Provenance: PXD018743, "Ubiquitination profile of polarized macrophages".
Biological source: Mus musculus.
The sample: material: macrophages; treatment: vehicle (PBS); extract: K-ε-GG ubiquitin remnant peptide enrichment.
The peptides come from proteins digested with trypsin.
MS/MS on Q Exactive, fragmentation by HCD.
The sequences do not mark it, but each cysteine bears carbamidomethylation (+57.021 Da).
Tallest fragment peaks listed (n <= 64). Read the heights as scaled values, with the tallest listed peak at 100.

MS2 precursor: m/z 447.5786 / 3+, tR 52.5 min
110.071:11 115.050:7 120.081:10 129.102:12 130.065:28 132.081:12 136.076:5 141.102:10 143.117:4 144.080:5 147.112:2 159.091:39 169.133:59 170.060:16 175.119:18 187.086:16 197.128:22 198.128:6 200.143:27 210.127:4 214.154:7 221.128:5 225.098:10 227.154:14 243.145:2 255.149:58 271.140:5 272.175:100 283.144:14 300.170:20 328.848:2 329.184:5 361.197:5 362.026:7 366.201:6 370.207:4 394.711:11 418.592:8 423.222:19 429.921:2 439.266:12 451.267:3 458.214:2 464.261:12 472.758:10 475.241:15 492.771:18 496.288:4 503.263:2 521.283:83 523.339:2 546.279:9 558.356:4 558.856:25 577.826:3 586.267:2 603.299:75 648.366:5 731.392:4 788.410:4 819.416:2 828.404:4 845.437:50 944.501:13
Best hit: WLPVK[+114.0429]GANWR [99%]
Error: -0.7 ppm; Explained intensity: 58%; Bonds covered: 9 of 9; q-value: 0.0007; Taxon: Mus musculus; Measured neutral mass: 1339.714 Da; Specificity: one end was not made by the enzyme
What each peak is: 159.091 (immonium W) | 169.133 (int(PV-CO)) | 175.119 (y(1)) | 197.128 (int(PV)) | 272.175 (a(2)) | 300.170 (b(2)) | 361.197 (y(2)) | 423.222 (y(6)^2) | 439.266 (int(PVK[+114.0429])) | 458.214 (y(3)-NH3) | 472.758 (y(7)^2) | 475.241 (y(3)) | 496.288 (b(4)) | 521.283 (y(8)^2) | 546.279 (y(4)) | 577.826 (y(9)^2) | 586.267 (y(5)-NH3) | 603.299 (y(5)) | 828.404 (y(6)-NH3) | 845.437 (y(6)) | 944.501 (y(7))